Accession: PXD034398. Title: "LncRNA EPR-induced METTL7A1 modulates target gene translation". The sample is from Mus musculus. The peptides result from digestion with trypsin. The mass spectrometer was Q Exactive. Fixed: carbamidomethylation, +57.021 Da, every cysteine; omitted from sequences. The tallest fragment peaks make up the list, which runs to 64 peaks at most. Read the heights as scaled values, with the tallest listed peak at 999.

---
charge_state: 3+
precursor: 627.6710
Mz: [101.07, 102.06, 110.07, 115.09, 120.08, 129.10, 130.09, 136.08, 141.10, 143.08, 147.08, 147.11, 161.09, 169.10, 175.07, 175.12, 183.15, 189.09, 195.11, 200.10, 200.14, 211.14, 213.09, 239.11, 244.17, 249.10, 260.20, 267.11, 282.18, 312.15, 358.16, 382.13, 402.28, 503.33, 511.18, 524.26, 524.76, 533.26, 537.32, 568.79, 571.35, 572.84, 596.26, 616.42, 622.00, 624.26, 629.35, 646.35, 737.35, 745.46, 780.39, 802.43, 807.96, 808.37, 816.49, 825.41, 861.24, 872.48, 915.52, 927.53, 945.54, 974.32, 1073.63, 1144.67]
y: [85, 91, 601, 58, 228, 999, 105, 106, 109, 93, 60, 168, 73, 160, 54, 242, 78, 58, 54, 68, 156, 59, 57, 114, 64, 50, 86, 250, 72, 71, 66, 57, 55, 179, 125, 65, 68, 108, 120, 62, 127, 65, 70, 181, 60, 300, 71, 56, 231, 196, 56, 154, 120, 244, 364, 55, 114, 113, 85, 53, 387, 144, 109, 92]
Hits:
- HEDELLAKEAELTKVR (prob. 0.99)
Mods: none
Error: -4.9 ppm
Intensity explained: 57%
Bond coverage: 14 of 15
Neutral mass: 1879.991 Da
Peak assignments: 175.12 y1, 402.28 y3, 503.33 y4, 616.42 y5, 745.46 y6, 816.49 y7, 945.54 y8, 1073.63 y9, 537.32 y9^2, 1144.67 y10, 572.84 y10^2, 807.96 y14^2, 872.48 y15^2, 267.11 b2, 382.13 b3, 511.18 b4, 624.26 b5, 737.35 b6, 808.37 b7, 533.26 b9^2, 568.79 b10^2, 927.53 y8-H2O, 249.10 b2-H2O, 524.26 b9-H2O^2, 239.11 a2, 596.26 a5, 780.39 a7, 622.00 parent-NH3^3, 200.14 AK internal, 358.16 DEL internal, 102.06 immonium E, 110.07 immonium H, 524.76 b9-H2O^2 M+1